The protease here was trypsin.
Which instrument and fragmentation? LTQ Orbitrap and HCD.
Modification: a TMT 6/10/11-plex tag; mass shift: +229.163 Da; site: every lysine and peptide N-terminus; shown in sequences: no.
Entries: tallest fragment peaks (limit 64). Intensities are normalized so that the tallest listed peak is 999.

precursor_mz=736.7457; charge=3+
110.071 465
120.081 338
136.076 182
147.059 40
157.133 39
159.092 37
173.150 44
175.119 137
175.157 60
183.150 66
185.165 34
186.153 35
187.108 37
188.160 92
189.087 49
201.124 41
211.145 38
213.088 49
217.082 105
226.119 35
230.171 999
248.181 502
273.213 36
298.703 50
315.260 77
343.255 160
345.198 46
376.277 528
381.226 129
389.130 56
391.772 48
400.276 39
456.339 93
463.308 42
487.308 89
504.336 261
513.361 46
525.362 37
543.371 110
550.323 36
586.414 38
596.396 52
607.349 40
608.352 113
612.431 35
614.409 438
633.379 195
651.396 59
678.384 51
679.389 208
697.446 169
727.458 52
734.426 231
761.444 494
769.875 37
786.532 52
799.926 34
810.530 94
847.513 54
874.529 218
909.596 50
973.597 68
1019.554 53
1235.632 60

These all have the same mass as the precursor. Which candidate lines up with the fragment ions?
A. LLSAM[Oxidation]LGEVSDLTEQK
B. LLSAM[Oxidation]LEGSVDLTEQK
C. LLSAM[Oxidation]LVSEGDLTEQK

C: LLSAM[Oxidation]LVSEGDLTEQK.

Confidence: very high
Peak identities:
230.171 tag ion
376.277 y1
761.444 b5
614.409 b4
504.336 y2
734.426 y4
874.529 b6
633.379 y3
697.446 b5-CH4SO
343.255 b1
543.371 b3
810.530 b6-CH4SO
456.339 b2
487.308 y2-NH3
315.260 a1
973.597 b7
1235.632 y9
389.130 int. SEGD
847.513 y5
1019.554 y7
596.396 b4-H2O
909.596 b7-CH4SO
586.414 a4
525.362 b3-H2O